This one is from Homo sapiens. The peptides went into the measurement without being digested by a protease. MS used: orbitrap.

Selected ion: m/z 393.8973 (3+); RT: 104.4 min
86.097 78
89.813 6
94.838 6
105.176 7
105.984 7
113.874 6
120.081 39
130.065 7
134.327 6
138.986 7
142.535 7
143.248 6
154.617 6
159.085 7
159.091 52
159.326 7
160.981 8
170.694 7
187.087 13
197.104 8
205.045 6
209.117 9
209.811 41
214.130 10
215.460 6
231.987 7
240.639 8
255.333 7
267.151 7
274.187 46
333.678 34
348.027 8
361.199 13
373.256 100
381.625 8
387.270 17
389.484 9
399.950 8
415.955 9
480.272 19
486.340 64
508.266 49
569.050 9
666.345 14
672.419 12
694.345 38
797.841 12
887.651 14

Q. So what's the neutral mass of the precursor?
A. From (m/z − 1.00728) × 3 we get 1178.670 Da.

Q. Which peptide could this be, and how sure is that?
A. GRFFWIVRV
Confidence: 99%

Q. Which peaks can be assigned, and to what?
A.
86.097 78 imm(L/I)
89.813 6 ?
94.838 6 ?
105.176 7 ?
105.984 7 ?
113.874 6 ?
120.081 39 imm(F)
130.065 7 ?
134.327 6 ?
138.986 7 ?
142.535 7 ?
143.248 6 ?
154.617 6 ?
159.085 7 ?
159.091 52 imm(W)
159.326 7 ?
160.981 8 ?
170.694 7 ?
187.087 13 ?
197.104 8 b2-17
205.045 6 ?
209.117 9 ?
209.811 41 ?
214.130 10 b2
215.460 6 ?
231.987 7 ?
240.639 8 ?
255.333 7 ?
267.151 7 ?
274.187 46 y2
333.678 34 ?
348.027 8 ?
361.199 13 b3
373.256 100 y3
381.625 8 ?
387.270 17 ?
389.484 9 ?
399.950 8 ?
415.955 9 ?
480.272 19 a4
486.340 64 y4
508.266 49 b4
569.050 9 ?
666.345 14 ?
672.419 12 y5
694.345 38 b5
797.841 12 ?
887.651 14 ?